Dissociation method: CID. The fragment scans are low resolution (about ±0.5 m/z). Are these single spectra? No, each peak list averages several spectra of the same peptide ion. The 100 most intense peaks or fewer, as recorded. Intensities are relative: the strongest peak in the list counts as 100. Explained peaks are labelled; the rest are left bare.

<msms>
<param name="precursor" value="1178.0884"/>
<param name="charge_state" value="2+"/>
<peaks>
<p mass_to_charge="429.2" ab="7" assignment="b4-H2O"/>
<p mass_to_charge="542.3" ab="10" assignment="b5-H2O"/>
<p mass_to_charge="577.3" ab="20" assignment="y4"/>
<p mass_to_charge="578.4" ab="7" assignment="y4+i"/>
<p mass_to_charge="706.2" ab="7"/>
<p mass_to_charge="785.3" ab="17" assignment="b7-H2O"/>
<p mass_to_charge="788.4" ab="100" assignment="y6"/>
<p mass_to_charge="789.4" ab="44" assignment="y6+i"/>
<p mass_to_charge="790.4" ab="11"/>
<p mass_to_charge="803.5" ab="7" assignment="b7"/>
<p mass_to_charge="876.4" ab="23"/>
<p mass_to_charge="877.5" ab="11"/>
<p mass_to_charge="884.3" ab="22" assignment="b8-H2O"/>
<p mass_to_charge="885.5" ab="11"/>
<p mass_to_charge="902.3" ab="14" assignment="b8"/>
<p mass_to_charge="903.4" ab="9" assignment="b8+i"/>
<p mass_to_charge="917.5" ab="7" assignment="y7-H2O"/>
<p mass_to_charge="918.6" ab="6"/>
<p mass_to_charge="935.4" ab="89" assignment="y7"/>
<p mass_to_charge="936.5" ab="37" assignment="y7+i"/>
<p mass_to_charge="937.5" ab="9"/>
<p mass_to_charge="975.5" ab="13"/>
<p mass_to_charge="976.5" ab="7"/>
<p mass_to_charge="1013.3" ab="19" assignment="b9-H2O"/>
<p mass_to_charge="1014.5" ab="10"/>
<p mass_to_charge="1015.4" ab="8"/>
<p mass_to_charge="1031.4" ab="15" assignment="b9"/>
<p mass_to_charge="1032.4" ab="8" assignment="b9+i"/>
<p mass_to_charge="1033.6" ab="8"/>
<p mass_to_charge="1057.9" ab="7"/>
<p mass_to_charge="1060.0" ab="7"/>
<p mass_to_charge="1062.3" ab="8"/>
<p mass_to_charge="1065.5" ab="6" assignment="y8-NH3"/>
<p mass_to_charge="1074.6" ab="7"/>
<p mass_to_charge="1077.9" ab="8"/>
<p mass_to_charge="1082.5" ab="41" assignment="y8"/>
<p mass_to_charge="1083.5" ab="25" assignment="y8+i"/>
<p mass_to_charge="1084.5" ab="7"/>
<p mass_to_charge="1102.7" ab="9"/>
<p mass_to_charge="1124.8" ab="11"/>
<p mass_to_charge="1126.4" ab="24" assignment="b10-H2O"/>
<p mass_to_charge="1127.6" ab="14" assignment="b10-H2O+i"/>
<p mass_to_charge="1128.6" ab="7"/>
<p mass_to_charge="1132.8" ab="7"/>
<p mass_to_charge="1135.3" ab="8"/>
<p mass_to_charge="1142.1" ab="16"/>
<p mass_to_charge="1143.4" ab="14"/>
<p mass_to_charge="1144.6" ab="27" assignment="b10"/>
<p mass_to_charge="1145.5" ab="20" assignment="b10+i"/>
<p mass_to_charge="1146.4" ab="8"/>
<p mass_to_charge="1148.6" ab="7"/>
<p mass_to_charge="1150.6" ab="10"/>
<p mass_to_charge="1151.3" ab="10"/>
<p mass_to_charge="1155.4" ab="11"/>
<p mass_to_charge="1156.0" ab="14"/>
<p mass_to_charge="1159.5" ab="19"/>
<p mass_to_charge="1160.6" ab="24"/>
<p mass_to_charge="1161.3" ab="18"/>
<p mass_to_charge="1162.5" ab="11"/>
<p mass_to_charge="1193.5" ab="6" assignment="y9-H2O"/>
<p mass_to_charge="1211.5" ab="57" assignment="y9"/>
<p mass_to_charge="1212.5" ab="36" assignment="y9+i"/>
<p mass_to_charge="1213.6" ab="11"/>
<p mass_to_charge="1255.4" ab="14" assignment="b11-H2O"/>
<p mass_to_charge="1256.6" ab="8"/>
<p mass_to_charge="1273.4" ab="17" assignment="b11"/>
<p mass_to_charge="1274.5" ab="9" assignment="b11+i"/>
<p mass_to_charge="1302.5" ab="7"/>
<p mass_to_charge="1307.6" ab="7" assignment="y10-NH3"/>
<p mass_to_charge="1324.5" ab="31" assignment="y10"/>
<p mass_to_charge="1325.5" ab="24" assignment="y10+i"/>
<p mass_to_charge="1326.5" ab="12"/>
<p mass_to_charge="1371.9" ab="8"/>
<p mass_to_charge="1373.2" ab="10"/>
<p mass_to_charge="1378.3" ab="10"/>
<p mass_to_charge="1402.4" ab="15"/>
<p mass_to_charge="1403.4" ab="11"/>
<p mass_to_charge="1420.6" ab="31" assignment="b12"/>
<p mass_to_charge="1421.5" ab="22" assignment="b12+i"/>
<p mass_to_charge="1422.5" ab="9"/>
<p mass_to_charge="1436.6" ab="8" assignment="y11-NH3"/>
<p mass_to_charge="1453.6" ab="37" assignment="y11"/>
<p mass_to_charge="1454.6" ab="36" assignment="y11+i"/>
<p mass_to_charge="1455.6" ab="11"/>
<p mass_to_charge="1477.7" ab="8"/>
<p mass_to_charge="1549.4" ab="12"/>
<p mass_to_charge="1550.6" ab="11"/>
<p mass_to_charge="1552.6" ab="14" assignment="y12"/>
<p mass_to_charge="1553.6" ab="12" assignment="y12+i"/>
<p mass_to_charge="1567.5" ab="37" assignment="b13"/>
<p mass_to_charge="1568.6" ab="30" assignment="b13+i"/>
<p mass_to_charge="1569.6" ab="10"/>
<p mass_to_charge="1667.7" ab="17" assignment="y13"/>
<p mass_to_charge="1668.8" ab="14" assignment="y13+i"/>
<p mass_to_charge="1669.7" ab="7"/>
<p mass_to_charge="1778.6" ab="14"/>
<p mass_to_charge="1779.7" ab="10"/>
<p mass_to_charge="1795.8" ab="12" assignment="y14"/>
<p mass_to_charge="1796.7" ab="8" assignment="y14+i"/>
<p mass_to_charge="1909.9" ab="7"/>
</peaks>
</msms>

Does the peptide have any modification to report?
No, none.

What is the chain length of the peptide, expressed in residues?
Number of residues: 19.

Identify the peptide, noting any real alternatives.
ELGFLQDVEIEFFPNPFWK (secure)

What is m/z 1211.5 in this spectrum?
m/z: 1211.5 | Ion: y9 | Description: the last 9 residues (EFFPNPFWK), charge 1+

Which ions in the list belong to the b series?
b7, b8, b9, b10, b11, b12 and b13.